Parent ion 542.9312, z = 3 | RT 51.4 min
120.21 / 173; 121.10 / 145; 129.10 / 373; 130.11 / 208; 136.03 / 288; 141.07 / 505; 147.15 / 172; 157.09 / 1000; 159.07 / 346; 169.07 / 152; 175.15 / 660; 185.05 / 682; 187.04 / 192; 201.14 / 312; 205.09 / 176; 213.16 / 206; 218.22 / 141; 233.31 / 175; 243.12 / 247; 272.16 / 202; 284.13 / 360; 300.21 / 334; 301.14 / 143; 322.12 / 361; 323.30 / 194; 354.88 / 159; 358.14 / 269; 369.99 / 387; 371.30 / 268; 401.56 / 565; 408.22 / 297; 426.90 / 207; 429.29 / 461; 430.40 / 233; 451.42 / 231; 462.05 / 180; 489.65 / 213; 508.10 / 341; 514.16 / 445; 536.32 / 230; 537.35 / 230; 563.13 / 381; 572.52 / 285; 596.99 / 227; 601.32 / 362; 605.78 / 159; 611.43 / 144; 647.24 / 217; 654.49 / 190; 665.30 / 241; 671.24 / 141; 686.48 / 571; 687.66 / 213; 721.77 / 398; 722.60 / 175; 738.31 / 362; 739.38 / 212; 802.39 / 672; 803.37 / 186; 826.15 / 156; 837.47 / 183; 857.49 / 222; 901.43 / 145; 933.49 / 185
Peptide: SPADIELVHEVM(ox)DR
How sure: very strong
Mass error: -0.1 ppm
Bond coverage: 11 of 13
Source protein: Pyruvate kinase (pyk, I7GAS3)
Residues: 195-208
Protein's organism: Mycolicibacterium smegmatis
Fragment annotation: 175.15 y1, 536.32 y4, 665.30 y5, 802.39 y6, 901.43 y7, 451.42 y7²⁺, 508.10 y8²⁺, 572.52 y9²⁺, 686.48 y11²⁺, 721.77 y12²⁺, 514.16 y13³⁺, 185.05 b2, 371.30 b4, 272.16 y2-H2O, 647.24 y5-H2O, 354.88 b7-H2O²⁺, 157.09 a2 or y1-H2O, 803.37 y6+i

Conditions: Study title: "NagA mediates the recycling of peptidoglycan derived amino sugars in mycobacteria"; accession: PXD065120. Taxon: Mycolicibacterium smegmatis. Sample conditions: material: whole cells; medium: Middlebrook 7H9; time: mid-exponential phase (OD600 0.8); genotype: wild type. enzyme=trypsin. What were the spectra measured on? Orbitrap Fusion. Fragment m/z values are accurate only to about 0.5.